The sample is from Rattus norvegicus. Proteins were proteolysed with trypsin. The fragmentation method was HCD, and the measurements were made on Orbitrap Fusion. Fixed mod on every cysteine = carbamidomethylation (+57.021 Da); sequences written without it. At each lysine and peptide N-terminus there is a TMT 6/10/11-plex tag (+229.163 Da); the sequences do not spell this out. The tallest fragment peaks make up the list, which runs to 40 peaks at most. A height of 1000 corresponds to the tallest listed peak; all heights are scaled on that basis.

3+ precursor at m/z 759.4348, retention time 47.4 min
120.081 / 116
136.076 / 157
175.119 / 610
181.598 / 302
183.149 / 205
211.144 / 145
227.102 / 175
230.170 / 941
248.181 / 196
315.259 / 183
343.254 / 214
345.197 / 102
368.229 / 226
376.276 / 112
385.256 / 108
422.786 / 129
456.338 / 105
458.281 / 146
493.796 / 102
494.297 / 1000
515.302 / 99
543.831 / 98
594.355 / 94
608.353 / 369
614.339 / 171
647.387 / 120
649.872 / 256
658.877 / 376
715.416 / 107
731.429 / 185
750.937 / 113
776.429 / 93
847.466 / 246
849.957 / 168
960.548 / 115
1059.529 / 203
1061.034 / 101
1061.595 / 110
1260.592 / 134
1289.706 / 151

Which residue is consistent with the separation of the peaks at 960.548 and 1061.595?
Here the gap is 101.047, a match for threonine (T) with its residue mass of 101.048.

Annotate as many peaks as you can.
175.119 y1, 385.256 y3, 647.387 y5, 776.429 y6, 847.466 y7, 960.548 y8, 1061.595 y9, 1289.706 y11, 345.197 b1, 494.297 b5++, 543.831 b6++, 608.353 b7++, 658.877 b8++, 715.416 b9++, 750.937 b10++, 368.229 y3-NH3, 649.872 b8-H2O++, 183.149 internal PI-CO, 211.144 internal PI, 136.076 imm. Y, 230.170 whole tag

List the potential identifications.
DKGIDVETIAEVYPIR
Match confidence: 0.99

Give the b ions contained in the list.
b1, b5, b6, b7, b8, b9 and b10.

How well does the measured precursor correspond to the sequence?
Error in ppm: -0.2 (calculated m/z 759.4349).